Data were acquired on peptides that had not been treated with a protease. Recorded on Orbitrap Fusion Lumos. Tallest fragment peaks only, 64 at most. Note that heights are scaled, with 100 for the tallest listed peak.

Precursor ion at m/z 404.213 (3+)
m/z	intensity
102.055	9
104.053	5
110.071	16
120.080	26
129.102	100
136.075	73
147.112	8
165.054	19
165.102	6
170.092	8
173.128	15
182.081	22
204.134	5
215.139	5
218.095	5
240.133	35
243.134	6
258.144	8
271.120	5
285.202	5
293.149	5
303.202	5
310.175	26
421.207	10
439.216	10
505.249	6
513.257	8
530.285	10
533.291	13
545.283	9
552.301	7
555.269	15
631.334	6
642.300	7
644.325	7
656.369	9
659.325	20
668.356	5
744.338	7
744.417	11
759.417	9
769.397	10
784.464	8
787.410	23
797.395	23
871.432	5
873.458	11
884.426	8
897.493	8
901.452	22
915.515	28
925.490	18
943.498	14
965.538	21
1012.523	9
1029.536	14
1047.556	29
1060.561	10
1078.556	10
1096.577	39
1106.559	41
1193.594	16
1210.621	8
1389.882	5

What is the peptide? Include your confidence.
NMRKELEKY
Chance of being right: 99%
Other possibilities: none found

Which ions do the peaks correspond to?
ion	m/z
y1	182.081
y2	310.175
y3	439.216
y4	552.301
y7	965.538
y8	1096.577
b4	530.285
b5	659.325
b7	901.452
y2-NH3	293.149
y3-H2O	421.207
b4-NH3	513.257
b5-NH3	642.300
b7-NH3	884.426
b8-NH3	1012.523
a2	218.095
a5	631.334
a7	873.458
parent	1210.621
internal MRKE	545.283
imm. E	102.055
imm. M	104.053
imm. Y	136.075

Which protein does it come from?
Ras GTPase-activating-like protein IQGAP2 (IQGAP2, Q13576, Homo sapiens), residues 181 to 189.

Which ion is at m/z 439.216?
For m/z 439.216, the assignment is y3: the last 3 residues (EKY), charge 1+.

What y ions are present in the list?
y1, y2, y3, y4, y7 and y8.